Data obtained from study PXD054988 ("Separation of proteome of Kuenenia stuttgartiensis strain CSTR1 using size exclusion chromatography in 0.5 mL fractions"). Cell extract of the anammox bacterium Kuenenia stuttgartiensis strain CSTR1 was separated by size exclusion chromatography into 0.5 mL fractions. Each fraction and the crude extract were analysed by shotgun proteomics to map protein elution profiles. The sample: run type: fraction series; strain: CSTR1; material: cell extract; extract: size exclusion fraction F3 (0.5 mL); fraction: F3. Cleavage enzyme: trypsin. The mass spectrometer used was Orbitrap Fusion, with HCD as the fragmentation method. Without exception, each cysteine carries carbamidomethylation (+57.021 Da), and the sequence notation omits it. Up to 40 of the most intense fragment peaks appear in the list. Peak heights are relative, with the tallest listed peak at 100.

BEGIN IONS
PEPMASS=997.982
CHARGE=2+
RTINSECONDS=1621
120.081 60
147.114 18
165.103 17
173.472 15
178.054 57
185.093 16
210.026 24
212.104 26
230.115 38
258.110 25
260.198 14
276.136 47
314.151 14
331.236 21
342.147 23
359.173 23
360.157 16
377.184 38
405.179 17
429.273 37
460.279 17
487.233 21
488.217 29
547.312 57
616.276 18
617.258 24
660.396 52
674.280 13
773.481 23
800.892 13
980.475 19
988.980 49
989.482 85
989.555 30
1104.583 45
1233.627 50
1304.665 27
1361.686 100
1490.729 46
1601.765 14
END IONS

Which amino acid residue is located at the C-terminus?
Lysine, i.e. K.

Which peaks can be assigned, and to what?
147.114 -> y1; 260.198 -> y2; 331.236 -> y3; 460.279 -> y4; 547.312 -> y5; 660.396 -> y6; 773.481 -> y7; 989.555 -> y9; 1104.583 -> y10; 1233.627 -> y11; 1304.665 -> y12; 1361.686 -> y13; 1490.729 -> y14; 230.115 -> b2; 377.184 -> b3; 1601.765 -> y15-NH3; 800.892 -> y15-H2O++; 212.104 -> b2-H2O; 359.173 -> b3-H2O; 360.157 -> b3-NH3; 487.233 -> b4-H2O; 488.217 -> b4-NH3; 616.276 -> b5-H2O; 617.258 -> b5-NH3; 674.280 -> b6-NH3; 988.980 -> prec-H2O++; 989.482 -> prec-NH3++; 258.110 -> int. QE; 276.136 -> int. FQ; 405.179 -> int. FQE; 120.081 -> Imm-F

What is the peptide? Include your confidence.
QTFQEGAEDSEILSEAIK (prob. 0.99)

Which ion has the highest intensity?
Assignment for m/z 1361.686: y13, i.e. the last 13 residues (GAEDSEILSEAIK), charge 1+.

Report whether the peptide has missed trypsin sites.
No missed sites.

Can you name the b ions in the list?
b2 and b3.

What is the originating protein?
DevR family CRISPR-associated autoregulator (KsCSTR_33780, A0A6G7GU70, Kuenenia stuttgartiensis), residues 97 to 114.